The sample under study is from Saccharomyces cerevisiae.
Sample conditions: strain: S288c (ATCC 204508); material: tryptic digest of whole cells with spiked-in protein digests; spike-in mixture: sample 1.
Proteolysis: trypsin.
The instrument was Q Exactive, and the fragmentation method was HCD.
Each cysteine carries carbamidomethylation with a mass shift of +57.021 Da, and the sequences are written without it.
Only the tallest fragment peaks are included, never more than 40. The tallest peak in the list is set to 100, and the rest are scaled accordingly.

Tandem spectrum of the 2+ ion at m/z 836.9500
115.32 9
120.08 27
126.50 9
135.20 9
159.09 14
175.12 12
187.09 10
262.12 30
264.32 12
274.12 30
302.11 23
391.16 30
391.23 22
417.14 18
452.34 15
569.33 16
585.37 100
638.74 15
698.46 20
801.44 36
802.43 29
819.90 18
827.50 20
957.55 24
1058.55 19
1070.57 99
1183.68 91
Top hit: FNEVLNEEIPLLSR
Certainty: high, 99%
Modifications: none
Chemical formula: C75H121N19O24
Calculated mass: 1671.8832 Da
Precursor error: +1.4 ppm
Share of listed intensity explained: 57%
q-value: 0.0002
Source protein: Glycine--tRNA ligase 2 (GRS2, Q06817)
Organism: Saccharomyces cerevisiae
Order not fixed by the main ion series: F1-N2, N6-E7, P10-S13
Labelled peaks:
y1: 175.12
y5: 585.37
y6: 698.46
y7: 827.50
y9: 1070.57
y10: 1183.68
b2: 262.12
b3: 391.16
immonium F: 120.08